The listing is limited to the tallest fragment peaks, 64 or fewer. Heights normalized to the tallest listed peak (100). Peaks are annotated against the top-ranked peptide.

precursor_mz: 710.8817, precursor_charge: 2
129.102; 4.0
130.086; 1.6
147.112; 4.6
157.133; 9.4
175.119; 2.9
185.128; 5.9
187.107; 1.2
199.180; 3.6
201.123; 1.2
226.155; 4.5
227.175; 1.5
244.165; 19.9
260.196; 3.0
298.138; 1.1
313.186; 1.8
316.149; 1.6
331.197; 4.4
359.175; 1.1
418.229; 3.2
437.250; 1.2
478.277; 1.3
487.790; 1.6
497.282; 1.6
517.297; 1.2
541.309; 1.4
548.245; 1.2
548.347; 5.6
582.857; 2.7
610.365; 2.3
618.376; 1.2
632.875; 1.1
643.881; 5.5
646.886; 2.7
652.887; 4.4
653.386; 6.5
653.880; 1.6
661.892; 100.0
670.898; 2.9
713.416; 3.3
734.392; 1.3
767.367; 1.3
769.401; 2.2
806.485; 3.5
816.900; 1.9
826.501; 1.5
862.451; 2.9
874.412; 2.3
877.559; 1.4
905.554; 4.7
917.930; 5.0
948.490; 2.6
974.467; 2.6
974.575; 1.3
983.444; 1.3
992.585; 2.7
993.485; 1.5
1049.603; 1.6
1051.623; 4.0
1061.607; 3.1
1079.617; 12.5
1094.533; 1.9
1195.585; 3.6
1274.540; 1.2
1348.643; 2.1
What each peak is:
- 147.112: y(1) +K
- 244.165: y(2) +P
- 331.197: y(3) +S
- 418.229: y(4) +S
- 517.297: y(5) +V
- 713.416: y(7) +PV
- 826.501: y(8) +I
- 548.347: y(10)++ +IR
- 129.102: y(1)-H2O
- 130.086: y(1)-NH3
- 226.155: y(2)-H2O
- 313.186: y(3)-H2O
- 582.857: y(11)-H3PO4++
- 618.376: y(12)-H3PO4++
- 497.282: b(5)-H3PO4
- 610.365: b(6)-H3PO4
- 806.485: b(8)-H3PO4
- 905.554: b(9)-H3PO4
- 992.585: b(10)-H3PO4
- 1079.617: b(11)-H3PO4
- 661.892: precursor-H3PO4++
- 187.107: int(VS)
Matches:
1) SAS(+79.97)IRIPVVSSPK (95%)
Monoisotopic mass: 1419.7487 Da
Share of listed intensity explained: 63%
Cleavages seen: 8 of 12
Observed mass: 1419.749 Da

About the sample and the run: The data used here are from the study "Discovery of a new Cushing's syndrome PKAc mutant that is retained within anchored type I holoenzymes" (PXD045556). The study covers Escherichia coli and Homo sapiens. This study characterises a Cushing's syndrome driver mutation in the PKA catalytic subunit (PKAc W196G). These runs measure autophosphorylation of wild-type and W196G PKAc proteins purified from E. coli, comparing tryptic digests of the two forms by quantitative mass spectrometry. Recorded for this sample: material: purified recombinant PKA catalytic subunit; genotype: PKAc W196G; method: nano-LC C18, Orbitrap Fusion, HCD DDA.